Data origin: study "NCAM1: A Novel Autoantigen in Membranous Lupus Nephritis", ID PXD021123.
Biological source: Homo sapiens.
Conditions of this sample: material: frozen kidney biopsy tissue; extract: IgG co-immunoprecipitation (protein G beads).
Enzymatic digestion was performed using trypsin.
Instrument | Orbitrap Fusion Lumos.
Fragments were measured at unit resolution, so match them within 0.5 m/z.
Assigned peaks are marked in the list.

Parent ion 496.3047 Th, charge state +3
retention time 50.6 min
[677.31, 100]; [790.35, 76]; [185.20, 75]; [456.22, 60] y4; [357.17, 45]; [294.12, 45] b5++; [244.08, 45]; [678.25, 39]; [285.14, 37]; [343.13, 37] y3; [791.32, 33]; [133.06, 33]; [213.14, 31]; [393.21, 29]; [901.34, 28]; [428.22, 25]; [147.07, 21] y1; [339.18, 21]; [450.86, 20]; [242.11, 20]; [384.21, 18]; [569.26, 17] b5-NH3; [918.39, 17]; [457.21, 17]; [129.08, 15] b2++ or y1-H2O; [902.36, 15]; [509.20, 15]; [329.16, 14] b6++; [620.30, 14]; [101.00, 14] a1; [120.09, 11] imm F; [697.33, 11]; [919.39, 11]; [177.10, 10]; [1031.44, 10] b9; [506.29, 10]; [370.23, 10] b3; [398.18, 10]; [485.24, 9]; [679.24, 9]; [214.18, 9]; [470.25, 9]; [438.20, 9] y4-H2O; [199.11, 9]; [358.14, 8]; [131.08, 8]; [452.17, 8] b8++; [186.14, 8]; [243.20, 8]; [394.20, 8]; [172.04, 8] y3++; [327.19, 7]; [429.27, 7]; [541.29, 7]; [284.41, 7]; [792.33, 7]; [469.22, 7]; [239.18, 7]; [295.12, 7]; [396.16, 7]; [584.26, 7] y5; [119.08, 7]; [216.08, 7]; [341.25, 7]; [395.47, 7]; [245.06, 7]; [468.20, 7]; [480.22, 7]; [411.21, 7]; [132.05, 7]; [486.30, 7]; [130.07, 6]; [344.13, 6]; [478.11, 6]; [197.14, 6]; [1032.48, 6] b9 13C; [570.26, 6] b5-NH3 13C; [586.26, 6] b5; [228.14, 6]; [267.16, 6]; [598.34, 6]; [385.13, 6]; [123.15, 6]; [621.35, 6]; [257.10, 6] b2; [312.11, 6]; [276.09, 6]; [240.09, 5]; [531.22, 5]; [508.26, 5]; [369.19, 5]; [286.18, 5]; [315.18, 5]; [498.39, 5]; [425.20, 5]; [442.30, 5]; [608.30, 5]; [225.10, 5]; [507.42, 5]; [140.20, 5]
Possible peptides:
1. QKISEAFVKIPVK, probable
Chemical formula: C70H119N17O18
Calculated monoisotopic mass: 1485.8919 Da
Precursor error: +0.2 ppm
Share of listed intensity explained: 21%
Cleavages seen: 8 of 12
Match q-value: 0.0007